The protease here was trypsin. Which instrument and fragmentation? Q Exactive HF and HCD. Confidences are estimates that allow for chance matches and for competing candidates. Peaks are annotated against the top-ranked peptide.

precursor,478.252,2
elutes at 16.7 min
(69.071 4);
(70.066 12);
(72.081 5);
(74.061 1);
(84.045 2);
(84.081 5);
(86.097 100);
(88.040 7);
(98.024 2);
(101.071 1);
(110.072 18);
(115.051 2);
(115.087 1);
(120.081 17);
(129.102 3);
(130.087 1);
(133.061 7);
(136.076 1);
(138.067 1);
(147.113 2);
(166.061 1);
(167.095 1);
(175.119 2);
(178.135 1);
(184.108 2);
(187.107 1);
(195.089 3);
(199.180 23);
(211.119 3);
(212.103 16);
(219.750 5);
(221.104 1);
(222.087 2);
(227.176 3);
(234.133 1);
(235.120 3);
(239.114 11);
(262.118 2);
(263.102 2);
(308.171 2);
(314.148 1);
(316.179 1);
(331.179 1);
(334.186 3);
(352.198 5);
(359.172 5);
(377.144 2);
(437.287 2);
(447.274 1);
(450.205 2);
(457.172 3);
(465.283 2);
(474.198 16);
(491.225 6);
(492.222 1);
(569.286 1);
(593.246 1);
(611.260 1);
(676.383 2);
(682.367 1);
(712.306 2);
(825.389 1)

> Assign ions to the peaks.
y1 +N (133.061), y4 +PNF (491.225), b2 +II (227.176), b4 +TH (465.283), b6 +PN (676.383), y1-H2O (115.051), y2-H2O (262.118), y2-NH3 (263.102), y3-NH3 (377.144), y4-NH3 (474.198), y5-NH3 (611.260), y6-NH3 (712.306), y7-NH3 (825.389), b4-H2O (447.274), a2 (199.180), a4 (437.287), internal PN-CO (184.108), internal TH-CO (211.119), internal PN (212.103), internal TH-H2O (221.104), internal HP (235.120), internal TH (239.114), internal ITH-H2O (334.186), internal ITH (352.198), internal PNF (359.172), Imm-P (70.066), Imm-T (74.061), Imm-L/I (86.097), Imm-H (110.072), Imm-F (120.081)

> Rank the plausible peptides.
IITHPNFN
Reliability: 0.95

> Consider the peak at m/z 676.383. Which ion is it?
Identity of m/z 676.383: b6 - the first 6 residues (IITHPN), charge 1+.

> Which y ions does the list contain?
y1 and y4.

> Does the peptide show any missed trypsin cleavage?
No missed cleavages.